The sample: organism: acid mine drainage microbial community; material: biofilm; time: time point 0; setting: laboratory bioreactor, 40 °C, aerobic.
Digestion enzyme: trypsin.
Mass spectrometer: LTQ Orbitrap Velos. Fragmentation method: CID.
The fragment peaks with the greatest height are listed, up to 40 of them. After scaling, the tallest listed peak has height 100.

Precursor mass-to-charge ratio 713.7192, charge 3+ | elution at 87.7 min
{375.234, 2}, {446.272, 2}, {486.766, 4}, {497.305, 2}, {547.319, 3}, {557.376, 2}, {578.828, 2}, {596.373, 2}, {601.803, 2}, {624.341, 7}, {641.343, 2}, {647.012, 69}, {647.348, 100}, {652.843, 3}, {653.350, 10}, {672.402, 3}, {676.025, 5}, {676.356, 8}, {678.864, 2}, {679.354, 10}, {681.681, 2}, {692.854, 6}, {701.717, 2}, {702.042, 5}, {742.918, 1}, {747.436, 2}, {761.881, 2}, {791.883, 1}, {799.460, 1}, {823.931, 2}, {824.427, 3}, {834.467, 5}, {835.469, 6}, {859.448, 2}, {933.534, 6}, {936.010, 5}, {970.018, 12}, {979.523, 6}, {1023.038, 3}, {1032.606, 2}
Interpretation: LSPDELKAELAHYDGLVIR [90%]
Modifications: none | Formula: C96H155N25O30 | Calculated monoisotopic mass: 2138.1372 Da | Precursor error: -0.7 ppm | Backbone bonds with an ion: 10 of 18 | Precursor neutral mass: 2138.136 Da | Order not fixed by the main ion series: P3-E5, A8-E9, L10-A11, G15-R19
Ions assigned: [(557.376, "y5"), (672.402, "y6"), (835.469, "y7"), (486.766, "y8++"), (578.828, "y10++"), (678.864, "y12++"), (742.918, "y13++"), (799.460, "y14++"), (970.018, "y17++"), (647.012, "y17+++"), (676.025, "y18+++"), (652.843, "b12++"), (791.883, "b14++"), (647.348, "y17+++ isotope"), (676.356, "y18+++ isotope")]